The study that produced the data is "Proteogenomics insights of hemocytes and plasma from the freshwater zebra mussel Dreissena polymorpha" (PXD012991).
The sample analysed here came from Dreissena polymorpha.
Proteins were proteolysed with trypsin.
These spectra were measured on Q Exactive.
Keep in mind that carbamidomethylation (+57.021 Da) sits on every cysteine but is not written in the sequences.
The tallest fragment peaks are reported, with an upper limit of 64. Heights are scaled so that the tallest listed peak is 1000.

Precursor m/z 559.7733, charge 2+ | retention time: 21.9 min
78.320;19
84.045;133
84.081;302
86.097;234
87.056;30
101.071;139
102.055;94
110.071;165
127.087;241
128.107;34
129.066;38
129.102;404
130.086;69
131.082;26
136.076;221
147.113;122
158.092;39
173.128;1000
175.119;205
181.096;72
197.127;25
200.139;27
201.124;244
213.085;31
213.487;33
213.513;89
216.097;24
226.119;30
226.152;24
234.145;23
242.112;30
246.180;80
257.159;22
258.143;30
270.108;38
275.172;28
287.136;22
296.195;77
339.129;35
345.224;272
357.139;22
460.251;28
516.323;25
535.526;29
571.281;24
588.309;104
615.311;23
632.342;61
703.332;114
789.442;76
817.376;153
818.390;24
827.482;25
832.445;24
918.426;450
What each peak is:
  84.045 Q-NH3 immonium
  86.097 L/I immonium
  87.056 N immonium
  101.071 Q immonium
  158.092 y1-NH3
  173.128 a2
  175.119 y1
  201.124 b2
  216.097 internal TN
  345.224 y3
  460.251 y4
  571.281 y5-NH3
  588.309 y5
  703.332 y6
  817.376 y7
  918.426 y8
Putative peptide: TVTNDQDGLR
How sure: 99%
Close rivals: none
Theoretical neutral mass: 1117.5364 Da
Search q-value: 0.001
Order not fixed by the main ion series: T1-V2, G8-L9